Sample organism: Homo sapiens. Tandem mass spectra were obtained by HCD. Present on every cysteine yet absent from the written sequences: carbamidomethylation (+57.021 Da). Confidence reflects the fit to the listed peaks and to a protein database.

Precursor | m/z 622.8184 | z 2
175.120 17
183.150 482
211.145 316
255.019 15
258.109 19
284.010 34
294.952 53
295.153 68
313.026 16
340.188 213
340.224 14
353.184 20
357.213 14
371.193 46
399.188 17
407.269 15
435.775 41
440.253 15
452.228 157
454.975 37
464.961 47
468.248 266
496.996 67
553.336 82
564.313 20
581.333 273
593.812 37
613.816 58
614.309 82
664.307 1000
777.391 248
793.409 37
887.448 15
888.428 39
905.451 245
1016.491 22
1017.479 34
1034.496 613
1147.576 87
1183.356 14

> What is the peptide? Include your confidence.
PIEQLPDYNR 99%

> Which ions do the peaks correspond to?
y1 at 175.120, a2 at 183.150, b2 at 211.145, int(EQ) at 258.109, b3 at 340.188, int(IEQ-H2O) at 353.184, int(IEQ) at 371.193, a4 at 440.253, y3 at 452.228, b4 at 468.248, a5 at 553.336, b5 at 581.333, p-H2O^2 at 613.816, p-NH3^2 at 614.309, y5 at 664.307, y6 at 777.391, b7 at 793.409, y7-H2O at 887.448, y7-NH3 at 888.428, y7 at 905.451, y8-H2O at 1016.491, y8 at 1034.496, y9 at 1147.576

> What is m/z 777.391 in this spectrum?
Peak m/z 777.391 -> y6: the last 6 residues (LPDYNR), charge 1+.

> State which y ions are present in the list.
y1, y3, y5, y6, y7, y8 and y9.

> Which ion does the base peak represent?
The signal at m/z 664.307 corresponds to y5, namely the last 5 residues (PDYNR), charge 1+.